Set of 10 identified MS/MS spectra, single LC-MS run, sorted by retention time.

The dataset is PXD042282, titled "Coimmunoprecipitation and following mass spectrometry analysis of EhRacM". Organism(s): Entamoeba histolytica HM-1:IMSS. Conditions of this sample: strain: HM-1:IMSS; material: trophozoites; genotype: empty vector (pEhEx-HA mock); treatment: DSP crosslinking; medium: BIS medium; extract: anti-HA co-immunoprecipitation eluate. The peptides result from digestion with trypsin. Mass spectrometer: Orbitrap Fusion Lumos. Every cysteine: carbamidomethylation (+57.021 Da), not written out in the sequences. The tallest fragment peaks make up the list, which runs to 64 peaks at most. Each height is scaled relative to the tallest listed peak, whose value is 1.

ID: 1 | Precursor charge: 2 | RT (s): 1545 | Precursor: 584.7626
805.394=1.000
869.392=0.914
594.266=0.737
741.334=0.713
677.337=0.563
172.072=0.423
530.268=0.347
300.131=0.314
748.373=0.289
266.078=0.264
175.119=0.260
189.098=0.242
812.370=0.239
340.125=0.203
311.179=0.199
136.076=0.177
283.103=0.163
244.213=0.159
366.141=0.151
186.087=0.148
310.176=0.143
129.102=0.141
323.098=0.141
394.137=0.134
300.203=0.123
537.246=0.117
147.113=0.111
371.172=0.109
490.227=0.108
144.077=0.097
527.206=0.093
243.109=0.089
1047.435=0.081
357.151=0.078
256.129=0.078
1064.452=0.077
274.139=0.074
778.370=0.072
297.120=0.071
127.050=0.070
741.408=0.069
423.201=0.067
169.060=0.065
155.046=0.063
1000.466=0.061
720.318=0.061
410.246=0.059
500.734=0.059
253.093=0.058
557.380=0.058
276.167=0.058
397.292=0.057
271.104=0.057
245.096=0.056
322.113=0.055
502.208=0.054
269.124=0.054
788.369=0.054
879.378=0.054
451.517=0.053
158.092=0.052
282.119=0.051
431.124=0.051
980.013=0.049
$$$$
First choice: NGQGAFGNM[Oxidation]TR
ID confidence: high
Molecular formula: C46H73N17O17S
Error: +1.3 ppm
Fragment annotation: a2 = 144.08, b2-NH3 = 155.05, y1-NH3 = 158.09, b2 = 172.07, y1 = 175.12, internal-GQ = 186.09, internal-GQG = 243.11, y2 = 276.17, b3-H2O = 282.12, b3-NH3 = 283.10, b3 = 300.13, b4-NH3 = 340.13, b4 = 357.15, y6++ = 371.17, y3 = 423.20, y9-H2O++ = 490.23, y5-CH4SO = 530.27, y4 = 537.25, y5 = 594.27, y6-CH4SO = 677.34, y6 = 741.33, y7-CH4SO = 748.37, y8-CH4SO = 805.39, y7 = 812.37, y8 = 869.39

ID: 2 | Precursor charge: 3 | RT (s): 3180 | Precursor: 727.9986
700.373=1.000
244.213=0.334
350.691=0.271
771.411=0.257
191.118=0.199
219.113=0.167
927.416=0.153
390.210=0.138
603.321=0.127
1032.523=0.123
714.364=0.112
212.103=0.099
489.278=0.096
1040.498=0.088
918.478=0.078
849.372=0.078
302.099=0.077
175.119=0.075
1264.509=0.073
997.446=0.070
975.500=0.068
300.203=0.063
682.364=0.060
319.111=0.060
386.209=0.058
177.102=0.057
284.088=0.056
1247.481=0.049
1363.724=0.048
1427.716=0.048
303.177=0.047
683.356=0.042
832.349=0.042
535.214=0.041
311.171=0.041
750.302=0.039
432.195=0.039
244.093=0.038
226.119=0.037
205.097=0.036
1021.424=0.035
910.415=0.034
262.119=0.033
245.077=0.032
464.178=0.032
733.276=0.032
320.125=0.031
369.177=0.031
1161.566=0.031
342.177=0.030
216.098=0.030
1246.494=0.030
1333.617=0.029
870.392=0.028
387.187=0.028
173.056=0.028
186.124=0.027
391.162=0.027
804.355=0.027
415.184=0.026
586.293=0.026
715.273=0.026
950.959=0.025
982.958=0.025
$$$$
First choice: YGQDATNVGDEGGFAPNVSGAR
ID confidence: high
Molecular formula: C91H136N28O35
Error: +0.8 ppm
Fragment annotation: internal-GD = 173.06, y1 = 175.12, internal-GF-CO = 177.10, internal-FA-CO = 191.12, internal-GF = 205.10, internal-PN = 212.10, internal-TN = 216.10, internal-FA = 219.11, internal-QD = 244.09, internal-DE = 245.08, internal-GGF = 262.12, internal-GDE-H2O = 284.09, internal-GDE = 302.10, y3 = 303.18, internal-PNV = 311.17, y7-NH3++ = 342.18, y7++ = 350.69, y8++ = 386.21, y4 = 390.21, internal-EGGF = 391.16, b4 = 464.18, y5 = 489.28, b5 = 535.21, y6-NH3 = 586.29, y6 = 603.32, y7-H2O = 682.36, y7 = 700.37, b7-NH3 = 733.28, b7 = 750.30, y8 = 771.41, b8-NH3 = 832.35, b8 = 849.37, y9 = 918.48, y10 = 975.50, b10 = 1021.42, y11 = 1032.52, y12 = 1161.57, b13-H2O = 1246.49, b13-NH3 = 1247.48, b13 = 1264.51, y14 = 1333.62

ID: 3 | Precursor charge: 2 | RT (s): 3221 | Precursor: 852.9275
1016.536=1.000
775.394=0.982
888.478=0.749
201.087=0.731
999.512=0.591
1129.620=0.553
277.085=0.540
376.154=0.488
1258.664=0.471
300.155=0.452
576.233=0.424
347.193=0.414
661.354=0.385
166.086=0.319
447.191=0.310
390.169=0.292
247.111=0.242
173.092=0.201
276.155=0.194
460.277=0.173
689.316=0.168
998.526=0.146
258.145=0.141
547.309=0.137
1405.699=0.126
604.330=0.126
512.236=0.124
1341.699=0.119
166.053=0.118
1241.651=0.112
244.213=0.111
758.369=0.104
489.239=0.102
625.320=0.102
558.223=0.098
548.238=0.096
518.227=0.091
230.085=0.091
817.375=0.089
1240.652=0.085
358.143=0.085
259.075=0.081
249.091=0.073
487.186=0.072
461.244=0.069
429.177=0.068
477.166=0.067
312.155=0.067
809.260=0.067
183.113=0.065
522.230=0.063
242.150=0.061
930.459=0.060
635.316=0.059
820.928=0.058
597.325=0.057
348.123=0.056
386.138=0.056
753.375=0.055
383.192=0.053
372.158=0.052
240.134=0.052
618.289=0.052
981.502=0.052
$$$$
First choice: AEVM[Oxidation]EIQINGGSIAEK
ID confidence: high
Molecular formula: C71H121N19O27S
Error: +0.3 ppm
Fragment annotation: a2 = 173.09, b2 = 201.09, internal-IQ = 242.15, internal-VM[Oxidation] = 247.11, internal-M[Oxidation]E-CO = 249.09, y2-H2O = 258.15, internal-M[Oxidation]E-H2O = 259.08, y2 = 276.16, internal-M[Oxidation]E = 277.09, b3 = 300.16, y3 = 347.19, internal-EVM[Oxidation]-H2O = 358.14, internal-M[Oxidation]EI-H2O = 372.16, internal-EVM[Oxidation] = 376.15, b4-CH4SO = 383.19, internal-M[Oxidation]EI = 390.17, b4-H2O = 429.18, b4 = 447.19, y4 = 460.28, internal-VM[Oxidation]EI = 489.24, b5-CH4SO = 512.24, internal-M[Oxidation]EIQ = 518.23, y5 = 547.31, a5 = 548.24, b5-H2O = 558.22, b5 = 576.23, y6 = 604.33, b6-CH4SO = 625.32, y7 = 661.35, b6 = 689.32, b7-CH4SO = 753.38, y8-NH3 = 758.37, y8 = 775.39, b7 = 817.38, precursor-CH4SO++ = 820.93, y9 = 888.48, b8 = 930.46, y10-H2O = 998.53, y10-NH3 = 999.51, y10 = 1016.54, y11 = 1129.62, y12-H2O = 1240.65, y12-H2O iso1 = 1241.65, y12 = 1258.66, y13-CH4SO = 1341.70, y13 = 1405.70

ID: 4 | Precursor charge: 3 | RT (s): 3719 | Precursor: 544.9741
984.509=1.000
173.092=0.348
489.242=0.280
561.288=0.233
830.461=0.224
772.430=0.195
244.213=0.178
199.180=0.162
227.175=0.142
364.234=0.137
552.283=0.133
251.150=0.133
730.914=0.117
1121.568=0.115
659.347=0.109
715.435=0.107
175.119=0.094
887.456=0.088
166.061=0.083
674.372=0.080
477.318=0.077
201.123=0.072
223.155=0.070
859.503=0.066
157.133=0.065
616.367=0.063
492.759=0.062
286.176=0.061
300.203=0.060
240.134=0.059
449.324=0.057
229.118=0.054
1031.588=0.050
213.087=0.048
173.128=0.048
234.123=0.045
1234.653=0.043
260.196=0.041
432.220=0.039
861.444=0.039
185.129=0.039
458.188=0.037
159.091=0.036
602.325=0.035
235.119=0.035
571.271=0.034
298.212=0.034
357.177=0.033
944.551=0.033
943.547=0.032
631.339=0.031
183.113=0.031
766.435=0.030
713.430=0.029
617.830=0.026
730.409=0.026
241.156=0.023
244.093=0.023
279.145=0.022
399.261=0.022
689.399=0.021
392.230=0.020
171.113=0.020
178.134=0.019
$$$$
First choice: TAIIIHPDLGIGGAER
ID confidence: high
Molecular formula: C72H121N21O22
Error: +0.6 ppm
Fragment annotation: internal-AI-CO = 157.13, internal-LG = 171.11, b2 = 173.09, y1 = 175.12, internal-AI = 185.13, internal-II-CO = 199.18, internal-DL-CO = 201.12, internal-PD = 213.09, internal-IH-CO = 223.16, internal-II = 227.18, internal-DL = 229.12, internal-HP = 235.12, internal-IH = 251.15, b3 = 286.18, internal-AII = 298.21, internal-IIH = 364.23, b4 = 399.26, y4 = 432.22, internal-IIIH = 477.32, y5 = 489.24, y10++ = 492.76, y11-H2O++ = 552.28, y11++ = 561.29, y6 = 602.33, y12++ = 617.83, y7 = 659.35, y13++ = 674.37, y14++ = 730.91, y15++ = 766.44, y8 = 772.43, y9 = 887.46, y10 = 984.51, b10 = 1031.59, y11 = 1121.57, y12 = 1234.65

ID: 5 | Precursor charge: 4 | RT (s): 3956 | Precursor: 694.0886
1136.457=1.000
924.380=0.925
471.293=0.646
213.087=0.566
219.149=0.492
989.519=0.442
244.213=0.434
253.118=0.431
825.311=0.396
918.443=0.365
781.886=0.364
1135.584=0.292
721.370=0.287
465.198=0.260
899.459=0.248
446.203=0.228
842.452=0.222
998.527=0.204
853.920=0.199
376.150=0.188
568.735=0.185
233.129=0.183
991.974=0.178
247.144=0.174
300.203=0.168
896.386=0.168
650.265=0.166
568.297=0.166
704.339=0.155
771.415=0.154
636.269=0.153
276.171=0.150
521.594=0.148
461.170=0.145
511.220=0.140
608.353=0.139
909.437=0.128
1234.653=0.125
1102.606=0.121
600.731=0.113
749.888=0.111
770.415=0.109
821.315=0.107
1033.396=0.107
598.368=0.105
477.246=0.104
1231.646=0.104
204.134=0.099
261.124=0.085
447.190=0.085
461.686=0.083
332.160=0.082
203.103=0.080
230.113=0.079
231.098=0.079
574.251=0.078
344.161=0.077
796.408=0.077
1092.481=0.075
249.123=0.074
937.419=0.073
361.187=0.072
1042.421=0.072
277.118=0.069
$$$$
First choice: FKPAYNPYTEPSM[Oxidation]EIFAYHPGLGK
ID confidence: fairly high
Molecular formula: C131H185N29O36S
Error: -0.2 ppm
Fragment annotation: y2 = 204.13, b2 = 276.17, internal-PAY = 332.16, b6++ = 361.19, internal-PAYN = 446.20, internal-EPSM[Oxidation] = 461.17, y5 = 471.29, y14+++ = 521.59, internal-PSM[Oxidation]EI = 574.25, y6 = 608.35, b6-NH3 = 704.34, b6 = 721.37, y14-CH4SO++ = 749.89, y7 = 771.42, y14++ = 781.89, y8 = 842.45, y9 = 989.52, y10 = 1102.61, y11 = 1231.65

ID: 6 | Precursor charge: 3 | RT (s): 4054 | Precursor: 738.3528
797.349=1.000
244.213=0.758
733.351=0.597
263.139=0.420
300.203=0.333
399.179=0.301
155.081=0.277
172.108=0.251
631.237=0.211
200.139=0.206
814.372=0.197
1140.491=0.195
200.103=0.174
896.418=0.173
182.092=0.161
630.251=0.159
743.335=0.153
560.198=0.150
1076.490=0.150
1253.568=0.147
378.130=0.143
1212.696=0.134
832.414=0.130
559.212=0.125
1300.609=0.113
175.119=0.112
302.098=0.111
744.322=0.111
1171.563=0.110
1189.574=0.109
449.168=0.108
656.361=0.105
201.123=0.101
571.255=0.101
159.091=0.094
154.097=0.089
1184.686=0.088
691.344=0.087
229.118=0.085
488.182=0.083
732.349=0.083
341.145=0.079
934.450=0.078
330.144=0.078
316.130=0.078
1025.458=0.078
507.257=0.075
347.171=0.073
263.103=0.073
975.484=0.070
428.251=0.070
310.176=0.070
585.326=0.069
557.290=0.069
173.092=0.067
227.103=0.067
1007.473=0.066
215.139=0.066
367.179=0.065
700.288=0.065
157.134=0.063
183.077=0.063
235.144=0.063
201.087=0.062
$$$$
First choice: QAFDDAIAKLDEVPENM[Oxidation]YK
ID confidence: high
Molecular formula: C97H149N23O34S
Error: +0.3 ppm
Fragment annotation: a2 = 172.11, b2-H2O = 182.09, b2-NH3 = 183.08, b2 = 200.10, internal-AK = 200.14, internal-LD-CO = 201.12, internal-PE = 227.10, internal-LD = 229.12, internal-FD = 263.10, internal-DDA = 302.10, y2 = 310.18, b3-NH3 = 330.14, internal-PEN = 341.15, b3 = 347.17, y6-CH4SO++ = 367.18, internal-FDD = 378.13, y6++ = 399.18, internal-AKLD = 428.25, internal-AFDD = 449.17, internal-PENM[Oxidation] = 488.18, y4-CH4SO = 507.26, b5-H2O = 559.21, b5-NH3 = 560.20, y4 = 571.26, b6-H2O = 630.25, b6-NH3 = 631.24, y11++ = 691.34, y5 = 700.29, precursor-H2O+++ = 732.35, y6-CH4SO = 733.35, b7-H2O = 743.34, b7-NH3 = 744.32, y6 = 797.35, b8-H2O = 814.37, y7-CH4SO = 832.41, y7 = 896.42, y17-CH4SO++ = 975.48, y17++ = 1007.47, y8 = 1025.46, y9-CH4SO = 1076.49, y9 = 1140.49, b11-NH3 = 1171.56, y10-CH4SO = 1189.57, y10 = 1253.57, b12-NH3 = 1300.61

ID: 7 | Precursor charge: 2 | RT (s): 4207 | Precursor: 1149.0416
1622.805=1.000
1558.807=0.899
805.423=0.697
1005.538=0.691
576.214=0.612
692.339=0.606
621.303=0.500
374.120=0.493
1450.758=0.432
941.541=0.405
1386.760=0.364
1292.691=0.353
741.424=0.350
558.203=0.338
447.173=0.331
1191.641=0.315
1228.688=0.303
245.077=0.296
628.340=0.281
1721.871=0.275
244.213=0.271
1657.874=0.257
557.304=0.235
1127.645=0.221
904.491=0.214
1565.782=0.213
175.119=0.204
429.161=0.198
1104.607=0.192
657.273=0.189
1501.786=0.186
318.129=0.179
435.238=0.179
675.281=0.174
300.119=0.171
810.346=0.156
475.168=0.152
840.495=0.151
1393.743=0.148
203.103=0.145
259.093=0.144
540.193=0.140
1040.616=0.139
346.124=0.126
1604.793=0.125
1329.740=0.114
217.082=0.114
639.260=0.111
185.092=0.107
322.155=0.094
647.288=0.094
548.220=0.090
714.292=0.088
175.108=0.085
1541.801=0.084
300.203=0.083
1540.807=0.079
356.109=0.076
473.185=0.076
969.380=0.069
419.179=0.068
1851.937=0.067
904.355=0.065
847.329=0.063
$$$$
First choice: TTDEEVGDGTTSVTVLAGELM[Oxidation]R
ID confidence: high
Molecular formula: C93H157N25O40S
Error: -2.3 ppm
Fragment annotation: a2 = 175.11, y1 = 175.12, b2-H2O = 185.09, b2 = 203.10, internal-TD = 217.08, internal-DE = 245.08, internal-EE = 259.09, b3-H2O = 300.12, b3 = 318.13, y2 = 322.16, internal-TDE = 346.12, internal-DEE-H2O = 356.11, internal-DEE = 374.12, a4 = 419.18, b4-H2O = 429.16, y3 = 435.24, b4 = 447.17, internal-DEEV = 473.19, internal-TDEE = 475.17, a5 = 548.22, y5-CH4SO = 557.30, b5-H2O = 558.20, b5 = 576.21, y5 = 621.30, y6-CH4SO = 628.34, a6 = 647.29, b6-H2O = 657.27, b6 = 675.28, y6 = 692.34, b7-H2O = 714.29, y7-CH4SO = 741.42, y7 = 805.42, y8-CH4SO = 840.50, b8 = 847.33, b9 = 904.36, y8 = 904.49, y9-CH4SO = 941.54, y9 = 1005.54, y10-CH4SO = 1040.62, y10 = 1104.61, y11-CH4SO = 1127.65, y11 = 1191.64, y12-CH4SO = 1228.69, y12 = 1292.69, y13-CH4SO = 1329.74, y14-CH4SO = 1386.76, y13 = 1393.74, y14 = 1450.76, y15-CH4SO = 1501.79, y16-CH4SO = 1558.81, y15 = 1565.78, y16-H2O = 1604.79, y16 = 1622.81, y17-CH4SO = 1657.87, y17 = 1721.87

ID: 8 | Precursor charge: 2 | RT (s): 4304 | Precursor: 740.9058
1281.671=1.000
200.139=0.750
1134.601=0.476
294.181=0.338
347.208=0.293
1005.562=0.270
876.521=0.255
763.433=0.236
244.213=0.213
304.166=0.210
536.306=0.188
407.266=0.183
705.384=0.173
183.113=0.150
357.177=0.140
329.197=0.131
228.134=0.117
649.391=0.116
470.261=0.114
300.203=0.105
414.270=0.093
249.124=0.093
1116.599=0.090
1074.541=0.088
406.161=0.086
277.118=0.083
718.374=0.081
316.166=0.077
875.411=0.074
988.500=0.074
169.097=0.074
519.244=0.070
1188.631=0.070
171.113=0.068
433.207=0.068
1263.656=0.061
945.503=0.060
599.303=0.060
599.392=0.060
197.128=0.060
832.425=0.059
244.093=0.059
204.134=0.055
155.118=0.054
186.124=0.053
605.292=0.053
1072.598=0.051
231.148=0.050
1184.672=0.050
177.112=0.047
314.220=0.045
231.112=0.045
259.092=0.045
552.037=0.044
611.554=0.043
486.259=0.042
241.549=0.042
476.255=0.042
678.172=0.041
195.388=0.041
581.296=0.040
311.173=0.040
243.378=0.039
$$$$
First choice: AKFEELNLELFK
ID confidence: high
Molecular formula: C70H109N15O20
Error: -0.2 ppm
Fragment annotation: b2-NH3 = 183.11, b2 = 200.14, internal-LN = 228.13, internal-FE-CO = 249.12, internal-EE = 259.09, internal-FE = 277.12, y2 = 294.18, b3-H2O = 329.20, b3 = 347.21, internal-ELN = 357.18, internal-FEE = 406.16, y3 = 407.27, internal-ELNL = 470.26, b4 = 476.26, internal-FEEL = 519.24, y4 = 536.31, b5 = 605.29, y5 = 649.39, y11++ = 705.38, b6 = 718.37, y6 = 763.43, b7 = 832.43, y7 = 876.52, b8 = 945.50, y8 = 1005.56, b9 = 1074.54, y9-H2O = 1116.60, y9 = 1134.60, y10-H2O = 1263.66, y10 = 1281.67

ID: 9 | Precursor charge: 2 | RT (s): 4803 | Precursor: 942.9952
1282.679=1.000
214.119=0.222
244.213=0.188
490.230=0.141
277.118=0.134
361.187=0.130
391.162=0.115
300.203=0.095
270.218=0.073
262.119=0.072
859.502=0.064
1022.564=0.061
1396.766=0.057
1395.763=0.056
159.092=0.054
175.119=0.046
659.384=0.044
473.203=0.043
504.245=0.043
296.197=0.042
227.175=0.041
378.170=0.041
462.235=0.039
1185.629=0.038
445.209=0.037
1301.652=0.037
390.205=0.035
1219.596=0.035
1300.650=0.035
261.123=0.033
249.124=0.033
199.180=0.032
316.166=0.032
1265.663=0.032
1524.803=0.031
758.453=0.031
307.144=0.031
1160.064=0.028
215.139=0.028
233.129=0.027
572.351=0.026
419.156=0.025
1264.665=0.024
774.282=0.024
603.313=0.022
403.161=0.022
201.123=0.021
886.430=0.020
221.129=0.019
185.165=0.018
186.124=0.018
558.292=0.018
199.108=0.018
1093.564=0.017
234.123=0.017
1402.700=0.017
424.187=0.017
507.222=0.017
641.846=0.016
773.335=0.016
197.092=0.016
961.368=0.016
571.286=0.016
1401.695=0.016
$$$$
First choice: VNFEIPYYTVSGLQVR
ID confidence: high
Molecular formula: C88H133N21O25
Error: -1.2 ppm
Fragment annotation: y1 = 175.12, a2 = 186.12, b2-NH3 = 197.09, internal-TV = 201.12, b2 = 214.12, internal-PY-CO = 233.13, internal-NF-CO = 234.12, internal-FE-CO = 249.12, internal-PY = 261.12, internal-NF = 262.12, internal-FE = 277.12, b3 = 361.19, internal-FEI = 390.21, internal-NFE = 391.16, internal-PYY = 424.19, a4 = 462.24, b4-NH3 = 473.20, b4 = 490.23, internal-NFEI = 504.25, y5 = 572.35, b5 = 603.31, y11++ = 641.85, y6 = 659.38, y7 = 758.45, y8 = 859.50, y9 = 1022.56, y10 = 1185.63, y11-H2O = 1264.67, y11-NH3 = 1265.66, y11 = 1282.68, y12 = 1395.76, y12 iso1 = 1396.77, y13 = 1524.80

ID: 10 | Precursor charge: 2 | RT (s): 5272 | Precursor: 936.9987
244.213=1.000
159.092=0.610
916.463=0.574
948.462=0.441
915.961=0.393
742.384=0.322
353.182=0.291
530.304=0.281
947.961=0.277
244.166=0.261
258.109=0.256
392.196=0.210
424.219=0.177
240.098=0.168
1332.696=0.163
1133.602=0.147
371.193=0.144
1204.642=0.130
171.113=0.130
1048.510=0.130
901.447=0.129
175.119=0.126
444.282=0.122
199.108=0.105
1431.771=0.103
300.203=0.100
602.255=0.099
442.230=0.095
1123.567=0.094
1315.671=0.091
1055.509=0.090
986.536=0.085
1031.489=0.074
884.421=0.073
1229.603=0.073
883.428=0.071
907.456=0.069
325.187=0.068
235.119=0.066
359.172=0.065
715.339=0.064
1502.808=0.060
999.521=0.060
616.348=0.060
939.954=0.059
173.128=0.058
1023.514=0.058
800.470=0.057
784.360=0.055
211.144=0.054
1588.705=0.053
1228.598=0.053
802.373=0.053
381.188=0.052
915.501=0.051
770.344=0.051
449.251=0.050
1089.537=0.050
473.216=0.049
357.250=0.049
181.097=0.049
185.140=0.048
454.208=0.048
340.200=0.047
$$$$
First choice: EQLAVQAFADALCVIPK
ID confidence: high
Molecular formula: C84H137N21O25S
Error: +0.7 ppm
Fragment annotation: b2-H2O = 240.10, y2 = 244.17, b2 = 258.11, b3-H2O = 353.18, y3 = 357.25, b3 = 371.19, b4-H2O = 424.22, b4 = 442.23, y8-H2O++ = 449.25, y5 = 616.35, y7 = 800.47, y8 = 915.50, y9 = 986.54, b10-H2O = 1055.51, y10 = 1133.60, y11 = 1204.64, y12-NH3 = 1315.67, y12 = 1332.70, y13 = 1431.77, y14 = 1502.81